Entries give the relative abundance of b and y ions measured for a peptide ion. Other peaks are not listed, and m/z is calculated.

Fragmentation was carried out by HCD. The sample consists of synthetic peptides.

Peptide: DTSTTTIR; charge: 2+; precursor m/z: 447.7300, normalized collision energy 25
175.119,19 <y1>;
217.082,37 <b2>;
389.251,11 <y3>;
490.298,31 <y4>;
591.346,33 <y5>;
678.378,100 <y6>

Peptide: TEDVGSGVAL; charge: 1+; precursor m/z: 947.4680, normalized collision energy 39
132.102,2 <y1>;
203.139,9 <y2>;
231.098,42 <b2>;
302.207,1 <y3>;
346.124,100 <b3>;
445.193,4 <b4>;
502.214,3 <b5>;
589.246,1 <b6>;
646.268,3 <b7>;
745.336,1 <b8>

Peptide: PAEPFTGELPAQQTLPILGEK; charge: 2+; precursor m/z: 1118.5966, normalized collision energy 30
147.113,5 <y1>;
169.097,21 <b2>;
276.155,2 <y2>;
298.140,46 <b3>;
333.177,24 <y3>;
395.193,7 <b4>;
446.261,29 <y4>;
542.261,11 <b5>;
559.345,2 <y5>;
643.309,12 <b6>;
647.872,4 <y12 2+>;
656.398,97 <y6>;
700.330,6 <b7>;
704.414,3 <y13 2+>;
769.482,12 <y7>;
829.373,27 <b8>;
870.529,11 <y8>;
942.457,41 <b9>;
970.030,22 <y18 2+>;
998.588,10 <y9>;
1034.552,1 <y19 2+>;
1039.510,3 <b10>;
1126.647,6 <y10>;
1197.684,5 <y11>;
1238.605,4 <b12>;
1294.737,100 <y12>;
1407.821,17 <y13>;
1536.863,5 <y14>;
1580.796,5 <b15>;
1593.885,13 <y15>;
1694.932,6 <y16>;
1842.001,2 <y17>;
1939.053,4 <y18>